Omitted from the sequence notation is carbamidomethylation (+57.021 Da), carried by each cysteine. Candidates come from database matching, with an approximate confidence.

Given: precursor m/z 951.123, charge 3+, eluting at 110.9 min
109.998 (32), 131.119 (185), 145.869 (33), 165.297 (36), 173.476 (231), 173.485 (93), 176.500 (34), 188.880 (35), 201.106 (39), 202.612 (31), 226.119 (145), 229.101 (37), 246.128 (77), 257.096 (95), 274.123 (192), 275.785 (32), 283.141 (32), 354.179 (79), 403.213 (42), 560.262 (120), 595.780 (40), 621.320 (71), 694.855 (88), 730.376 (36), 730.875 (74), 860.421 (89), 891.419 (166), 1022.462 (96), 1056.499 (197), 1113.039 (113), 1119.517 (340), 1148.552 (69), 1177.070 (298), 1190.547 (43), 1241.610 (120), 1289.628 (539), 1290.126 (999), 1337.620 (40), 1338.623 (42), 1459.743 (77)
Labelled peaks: y3 403.213 | y8 891.419 | y9 1022.462 | y10 1119.517 | y10²⁺ 560.262 | y11 1190.547 | y11²⁺ 595.780 | y12 1337.620 | y19²⁺ 1056.499 | y20²⁺ 1113.039 | y21²⁺ 1148.552 | y22²⁺ 1177.070 | y24²⁺ 1289.628 | b2 274.123 | a2 246.128 | int(PM-CO) 201.106 | int(PQ) 226.119 | int(PM) 229.101 | int(PQG) 283.141 | int(PQGA) 354.179 | y24²⁺ isotope 1290.126 | y12 isotope 1338.623
Best match: ICPQGAITARPYADFAPMGGTCIPMR
Reliability: high, 90%
Modifications: only the fixed ones
Calculated monoisotopic mass: 2850.3438 Da
Intensity explained: 73%
Bond coverage: 11 of 25
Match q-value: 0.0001
Protein match: Adenylylsulphate reductase, beta subunit (aprB, Q72DT3)
Location: 56-81
Species: Nitratidesulfovibrio vulgaris

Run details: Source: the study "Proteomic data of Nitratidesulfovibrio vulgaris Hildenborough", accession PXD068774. The sample comes from Nitratidesulfovibrio vulgaris str. Hildenborough. The study examines how the sulfonamide antibiotic sulfamethoxazole (SMX) affects the physiology and proteome of the sulfate-reducing bacterium Nitratidesulfovibrio vulgaris Hildenborough, which transforms SMX anaerobically. Triplicate cultures grown on hydrogen plus acetate with sulfate, with or without 100 µM SMX, and SMX cultures grown with lactate and sulfate were harvested in stationary phase for label-free shotgun proteomics. Cell pellets freeze-thaw lysed, deoxycholate, DTT/IAA, in-solution trypsin digestion, BSA spike, C18 ziptip desalting; nanoLC C18 120-min gradient, Orbitrap Fusion positive mode, CID MS2 in ion trap, label-free. Experimental condition: strain: Hildenborough DSM 644; material: whole cell pellet; treatment: no sulfamethoxazole; dose: 0 µM; medium: hydrogen, acetate, sulfate; time: day 31, late stationary phase; extract: tryptic digest of crude extract. Digest: trypsin. The measurements used Orbitrap Fusion as the mass spectrometer and HCD for fragmentation.